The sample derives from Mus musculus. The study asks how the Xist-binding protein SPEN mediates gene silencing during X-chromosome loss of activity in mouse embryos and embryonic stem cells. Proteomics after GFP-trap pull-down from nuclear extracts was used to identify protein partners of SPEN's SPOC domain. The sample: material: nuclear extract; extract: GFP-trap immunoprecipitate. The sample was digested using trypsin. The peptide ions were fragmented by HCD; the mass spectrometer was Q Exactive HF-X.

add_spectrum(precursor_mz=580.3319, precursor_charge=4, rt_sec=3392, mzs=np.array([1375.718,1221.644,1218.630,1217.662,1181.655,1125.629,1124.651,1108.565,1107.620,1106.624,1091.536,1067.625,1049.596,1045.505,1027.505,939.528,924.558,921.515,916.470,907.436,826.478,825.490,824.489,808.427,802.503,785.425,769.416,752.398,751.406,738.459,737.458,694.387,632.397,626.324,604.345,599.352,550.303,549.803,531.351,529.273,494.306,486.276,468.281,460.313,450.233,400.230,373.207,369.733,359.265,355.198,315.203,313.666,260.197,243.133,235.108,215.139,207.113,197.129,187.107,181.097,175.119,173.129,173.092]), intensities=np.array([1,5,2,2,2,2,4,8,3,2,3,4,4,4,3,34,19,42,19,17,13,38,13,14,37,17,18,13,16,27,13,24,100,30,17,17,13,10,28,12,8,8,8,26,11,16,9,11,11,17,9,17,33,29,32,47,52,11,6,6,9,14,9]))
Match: EIIREQGLKGTYQGLTATVLK, secure
Modifications: none
Calculated mass: 2317.3005 Da
Mass error: -0.9 ppm
Intensity explained: 49%
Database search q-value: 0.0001
Taxon: Mus musculus
Ion assignments:
173.092  internal TA
215.139  a2
243.133  b2
260.197  y2
359.265  y3
373.207  internal TATV
450.233  internal KGTY
460.313  y4
494.306  b4-H2O
531.351  y5
604.345  b11-H2O 2+
632.397  y6
751.406  b6-H2O
752.398  b6-NH3
769.416  b6
802.503  y8
808.427  b7-H2O
921.515  b8-H2O
939.528  b8
1067.625  b9
1106.624  b10-H2O
1107.620  b10-NH3
1124.651  b10